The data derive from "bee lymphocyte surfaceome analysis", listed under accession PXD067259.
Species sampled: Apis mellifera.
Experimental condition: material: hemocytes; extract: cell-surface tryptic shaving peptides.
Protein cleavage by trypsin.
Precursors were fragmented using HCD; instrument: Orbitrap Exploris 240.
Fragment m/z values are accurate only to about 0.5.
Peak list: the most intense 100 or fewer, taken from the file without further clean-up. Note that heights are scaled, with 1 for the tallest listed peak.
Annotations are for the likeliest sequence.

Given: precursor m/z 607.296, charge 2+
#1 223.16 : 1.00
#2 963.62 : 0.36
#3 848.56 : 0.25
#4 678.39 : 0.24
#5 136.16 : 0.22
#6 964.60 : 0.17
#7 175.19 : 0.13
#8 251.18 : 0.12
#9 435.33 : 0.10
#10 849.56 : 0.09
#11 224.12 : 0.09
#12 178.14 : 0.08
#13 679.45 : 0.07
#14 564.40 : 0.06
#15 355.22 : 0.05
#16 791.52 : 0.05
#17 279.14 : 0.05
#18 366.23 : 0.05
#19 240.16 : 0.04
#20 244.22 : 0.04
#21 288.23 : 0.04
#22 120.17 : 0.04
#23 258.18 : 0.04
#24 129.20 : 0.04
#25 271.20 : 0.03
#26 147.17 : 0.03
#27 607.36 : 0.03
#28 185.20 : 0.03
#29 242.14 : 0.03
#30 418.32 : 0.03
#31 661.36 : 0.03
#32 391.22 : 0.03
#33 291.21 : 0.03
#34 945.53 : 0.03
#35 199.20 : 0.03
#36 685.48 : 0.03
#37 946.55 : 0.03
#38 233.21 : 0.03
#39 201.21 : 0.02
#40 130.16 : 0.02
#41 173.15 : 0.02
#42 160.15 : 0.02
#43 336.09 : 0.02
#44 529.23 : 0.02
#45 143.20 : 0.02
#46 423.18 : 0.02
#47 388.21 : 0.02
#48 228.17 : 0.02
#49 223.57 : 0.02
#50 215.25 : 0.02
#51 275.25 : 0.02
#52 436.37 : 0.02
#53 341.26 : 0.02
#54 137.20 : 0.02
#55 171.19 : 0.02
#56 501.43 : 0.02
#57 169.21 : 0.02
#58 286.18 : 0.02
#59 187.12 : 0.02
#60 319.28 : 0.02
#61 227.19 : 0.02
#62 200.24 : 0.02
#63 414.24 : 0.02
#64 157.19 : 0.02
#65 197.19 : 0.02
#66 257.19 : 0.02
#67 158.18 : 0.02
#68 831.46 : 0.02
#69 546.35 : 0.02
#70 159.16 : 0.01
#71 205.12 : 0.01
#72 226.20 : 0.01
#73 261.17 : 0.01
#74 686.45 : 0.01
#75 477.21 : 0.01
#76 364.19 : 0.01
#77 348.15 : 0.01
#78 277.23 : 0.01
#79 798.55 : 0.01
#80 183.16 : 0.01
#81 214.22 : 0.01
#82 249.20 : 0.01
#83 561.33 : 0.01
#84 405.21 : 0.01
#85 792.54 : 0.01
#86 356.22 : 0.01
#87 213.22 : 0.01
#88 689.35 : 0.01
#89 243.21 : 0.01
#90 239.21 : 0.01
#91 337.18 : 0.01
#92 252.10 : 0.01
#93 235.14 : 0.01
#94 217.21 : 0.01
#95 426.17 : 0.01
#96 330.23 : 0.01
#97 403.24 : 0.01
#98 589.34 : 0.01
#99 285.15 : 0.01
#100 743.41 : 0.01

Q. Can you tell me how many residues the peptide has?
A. The peptide is 10 residues long.

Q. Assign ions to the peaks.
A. a2 (223.16) | y8 (963.62) | y7 (848.56) | y5 (678.39) | Imm-Y (136.16) | y8 isotope (964.60) | y1 (175.19) | b2 (251.18) | y3 (435.33) | y7 isotope (849.56) | y5 isotope (679.45) | y4 (564.40) | y6 (791.52) | b3 (366.23) | y2 (288.23) | Imm-F (120.17) | y2-17 (271.20) | y3-17 (418.32) | y5-17 (661.36) | y8-18 (945.53) | b2-18 (233.21) | b4 (423.18) | y3 isotope (436.37) | y6 isotope (792.54)

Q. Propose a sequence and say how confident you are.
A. SYDGINEFLR - 99%